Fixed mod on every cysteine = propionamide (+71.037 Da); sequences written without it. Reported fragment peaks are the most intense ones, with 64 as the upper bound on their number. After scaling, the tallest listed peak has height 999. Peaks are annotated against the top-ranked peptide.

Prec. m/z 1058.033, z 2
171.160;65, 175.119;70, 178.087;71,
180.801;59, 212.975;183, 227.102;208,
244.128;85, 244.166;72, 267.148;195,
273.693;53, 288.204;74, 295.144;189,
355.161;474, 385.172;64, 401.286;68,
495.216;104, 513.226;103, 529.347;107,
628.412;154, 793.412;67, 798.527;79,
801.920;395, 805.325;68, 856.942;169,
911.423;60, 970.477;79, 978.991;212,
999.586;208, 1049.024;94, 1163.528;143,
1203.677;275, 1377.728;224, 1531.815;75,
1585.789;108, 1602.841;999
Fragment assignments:
y1: 175.12
y2: 288.20
y3: 401.29
y4: 529.35
y5: 628.41
y7: 798.53
y9: 999.59
y11: 1203.68
y12: 1377.73
y14: 1602.84
y14(2+): 801.92
y17(2+): 978.99
b4: 385.17
b5: 513.23
y14-17: 1585.79
y14-17(2+): 793.41
y15-18(2+): 856.94
y17-17(2+): 970.48
b5-18: 495.22
precursor-18(2+): 1049.02
internal PE: 227.10
internal PEQ: 355.16
Sequences that fit: {"GTPEQPQCGFSNAVVQILR": 0.99}
PTMs: only the fixed ones; Explained intensity: 77%; Bonds covered: 12 of 18; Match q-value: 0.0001; Protein match: Glutaredoxin-related protein 5, mitochondrial (GLRX5, A6QLZ6); Protein positions: 61-79; Organism: Bos taurus; Measured neutral mass: 2114.051 Da

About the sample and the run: Derived from Bos taurus. Sample conditions: strain: German Holstein; material: kidney cortex and medulla; medium: total mixed ration, 15% crude protein. The enzyme used for digestion was trypsin. Analysis was carried out on Q Exactive HF.